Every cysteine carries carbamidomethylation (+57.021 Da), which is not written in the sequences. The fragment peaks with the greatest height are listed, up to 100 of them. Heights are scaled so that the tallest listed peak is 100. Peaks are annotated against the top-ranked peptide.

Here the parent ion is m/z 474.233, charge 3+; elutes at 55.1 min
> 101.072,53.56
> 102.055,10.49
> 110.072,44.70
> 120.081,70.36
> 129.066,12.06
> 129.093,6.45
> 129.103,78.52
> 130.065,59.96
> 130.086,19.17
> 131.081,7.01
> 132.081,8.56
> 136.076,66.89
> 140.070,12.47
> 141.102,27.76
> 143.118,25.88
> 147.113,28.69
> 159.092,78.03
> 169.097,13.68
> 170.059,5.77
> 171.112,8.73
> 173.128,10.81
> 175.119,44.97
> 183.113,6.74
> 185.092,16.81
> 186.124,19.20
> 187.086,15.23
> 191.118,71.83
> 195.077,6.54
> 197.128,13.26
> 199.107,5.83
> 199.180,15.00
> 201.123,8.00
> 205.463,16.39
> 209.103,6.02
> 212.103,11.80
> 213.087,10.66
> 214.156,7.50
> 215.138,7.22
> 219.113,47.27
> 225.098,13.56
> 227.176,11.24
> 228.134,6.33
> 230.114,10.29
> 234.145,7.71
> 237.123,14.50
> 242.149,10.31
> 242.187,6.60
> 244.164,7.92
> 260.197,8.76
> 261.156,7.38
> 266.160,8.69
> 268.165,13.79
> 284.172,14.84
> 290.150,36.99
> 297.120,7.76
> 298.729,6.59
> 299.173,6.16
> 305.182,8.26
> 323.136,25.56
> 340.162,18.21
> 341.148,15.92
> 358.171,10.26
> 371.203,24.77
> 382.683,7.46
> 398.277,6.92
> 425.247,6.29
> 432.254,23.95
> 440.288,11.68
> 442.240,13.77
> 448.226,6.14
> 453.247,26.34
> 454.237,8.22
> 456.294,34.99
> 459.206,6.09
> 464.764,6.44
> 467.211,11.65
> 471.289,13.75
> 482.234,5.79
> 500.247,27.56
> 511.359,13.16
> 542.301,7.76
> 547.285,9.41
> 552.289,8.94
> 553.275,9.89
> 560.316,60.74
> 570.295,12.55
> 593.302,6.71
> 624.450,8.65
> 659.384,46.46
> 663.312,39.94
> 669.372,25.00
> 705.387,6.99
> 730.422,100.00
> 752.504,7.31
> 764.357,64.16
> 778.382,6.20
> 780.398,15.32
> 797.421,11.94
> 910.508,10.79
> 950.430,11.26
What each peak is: 147.113 [y1 +K] | 284.172 [y2 +H] | 371.203 [y3 +S] | 500.247 [y4 +E] | 663.312 [y5 +Y] | 764.357 [y6 +T] | 382.683 [y6++] | 950.430 [y7 +W] | 230.114 [b2 +QT] | 358.171 [b3 +Q] | 129.103 [y1-H2O] | 130.086 [y1-NH3] | 266.160 [y2-H2O] | 482.234 [y4-H2O] | 467.211 [y7-NH3++] | 212.103 [b2-H2O] | 213.087 [b2-NH3] | 340.162 [b3-H2O] | 341.148 [b3-NH3] | 453.247 [b4-H2O] | 101.072 [a1] | 102.055 [immonium E] | 110.072 [immonium H] | 136.076 [immonium Y] | 159.092 [immonium W]
Proposed peptide: QTQLWTYESHK (0.99)
Elemental formula: C64H93N17O20; Calculated mass: 1419.6783 Da; Matched intensity: 35%; Source protein: Mitochondrial glutathione transporter SLC25A40 (SLC25A40, Q8TBP6); Protein positions: 264-274; Precursor neutral mass: 1419.677 Da

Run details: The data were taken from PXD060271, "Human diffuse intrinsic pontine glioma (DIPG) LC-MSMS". This sample is of Homo sapiens origin. The sample: material: cells; extract: anti-Flag immunoprecipitation. The protein sample was treated with trypsin for digestion. The mass spectrometer used was Q Exactive HF, with HCD as the fragmentation method.